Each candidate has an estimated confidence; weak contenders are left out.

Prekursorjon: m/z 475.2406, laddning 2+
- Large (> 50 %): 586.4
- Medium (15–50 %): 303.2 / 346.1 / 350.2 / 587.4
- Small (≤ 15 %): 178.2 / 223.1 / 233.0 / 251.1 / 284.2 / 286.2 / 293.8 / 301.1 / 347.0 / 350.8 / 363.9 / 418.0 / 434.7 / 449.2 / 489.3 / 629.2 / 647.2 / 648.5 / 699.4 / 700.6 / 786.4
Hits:
1. YSLPADQR, probability 99%
PTMs: none; Elemental formula: C41H64N12O14; Backbone bonds with an ion: 4 of 7; Source protein: Arginine repressor (argR, P17893); Residues: 62-69; Precursor neutral mass: 948.467 Da; Order taken from the database: Y1-S2, A5-D6, Q7-R8
Assignments: 223.1 = a2, 233.0 = b2-18, 251.1 = b2, 286.2 = y2-17, 293.8 = y5^2, 303.2 = y2, 346.1 = b3-18, 350.2 = y6^2, 489.3 = y4, 586.4 = y5, 587.4 = y5+i, 629.2 = b6-18, 647.2 = b6, 699.4 = y6, 700.6 = y6+i

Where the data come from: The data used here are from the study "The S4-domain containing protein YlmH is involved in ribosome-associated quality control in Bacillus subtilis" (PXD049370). Organism of origin: Bacillus subtilis subsp. subtilis str. 168. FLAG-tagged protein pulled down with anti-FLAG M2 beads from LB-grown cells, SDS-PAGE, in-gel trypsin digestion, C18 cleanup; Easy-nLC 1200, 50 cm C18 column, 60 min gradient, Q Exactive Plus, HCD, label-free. Conditions of this sample: strain: 168; material: cells; medium: LB; extract: anti-FLAG affinity pull-down, in-gel tryptic digest. Digestion protease: trypsin. What were the spectra measured on? Q Exactive Plus. Fragments were measured at unit resolution, so match them within 0.5 m/z.